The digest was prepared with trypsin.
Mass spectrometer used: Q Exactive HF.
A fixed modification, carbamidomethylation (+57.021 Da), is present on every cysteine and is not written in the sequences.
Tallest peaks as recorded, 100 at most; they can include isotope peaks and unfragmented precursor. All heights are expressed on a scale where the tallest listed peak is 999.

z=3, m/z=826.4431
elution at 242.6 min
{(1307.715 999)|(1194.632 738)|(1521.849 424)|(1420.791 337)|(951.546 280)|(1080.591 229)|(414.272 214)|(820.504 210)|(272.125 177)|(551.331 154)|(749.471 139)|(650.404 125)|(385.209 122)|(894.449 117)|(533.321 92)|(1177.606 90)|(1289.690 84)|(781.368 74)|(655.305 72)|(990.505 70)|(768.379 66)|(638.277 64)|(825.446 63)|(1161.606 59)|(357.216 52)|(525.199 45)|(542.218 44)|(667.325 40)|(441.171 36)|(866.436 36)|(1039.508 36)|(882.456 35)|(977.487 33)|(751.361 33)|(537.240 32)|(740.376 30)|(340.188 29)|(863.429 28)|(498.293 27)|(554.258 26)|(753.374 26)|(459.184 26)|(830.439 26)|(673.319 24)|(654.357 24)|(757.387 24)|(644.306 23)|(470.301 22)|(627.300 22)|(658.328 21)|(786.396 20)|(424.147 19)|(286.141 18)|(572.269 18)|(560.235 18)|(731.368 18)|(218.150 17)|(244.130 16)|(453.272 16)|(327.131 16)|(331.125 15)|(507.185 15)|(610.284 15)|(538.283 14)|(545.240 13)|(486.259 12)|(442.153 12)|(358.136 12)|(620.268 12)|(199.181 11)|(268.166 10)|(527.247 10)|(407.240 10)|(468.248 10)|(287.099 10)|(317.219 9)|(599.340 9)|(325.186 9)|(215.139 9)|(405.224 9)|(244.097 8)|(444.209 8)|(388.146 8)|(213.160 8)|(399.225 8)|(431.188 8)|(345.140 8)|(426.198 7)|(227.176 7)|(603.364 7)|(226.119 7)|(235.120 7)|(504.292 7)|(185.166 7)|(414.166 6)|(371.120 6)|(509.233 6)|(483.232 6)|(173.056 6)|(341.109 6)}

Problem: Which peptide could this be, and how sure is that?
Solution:
#1 GDVLITNDGATILNEMAVVHPVAK: 0.99

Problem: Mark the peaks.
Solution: 173.056 b2+, 185.166 internal VL-CO, 199.181 internal LI-CO, 213.160 internal VL, 215.139 internal IT, 218.150 y2+, 227.176 internal LI, 235.120 internal HP, 244.130 a3+, 268.166 internal PVA, 272.125 b3+, 287.099 internal NDG, 317.219 y3+, 331.125 internal TND, 345.140 internal DGAT, 357.216 a4+, 358.136 internal NDGA, 385.209 b4+, 388.146 internal TNDG, 405.224 internal HPVA, 407.240 internal AVVH, 414.272 y4+, 444.209 internal ITND, 470.301 a5+, 498.293 b5+, 551.331 y5+, 599.340 b6+, 650.404 y6+, 654.357 y12++, 749.471 y7+, 820.504 y8+, 951.546 y9+, 1039.508 b11-H2O+, 1080.591 y10+, 1177.606 y11-NH3+, 1194.632 y11+, 1307.715 y12+, 1420.791 y13+, 1521.849 y14+

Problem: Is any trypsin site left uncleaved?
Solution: Count: 0.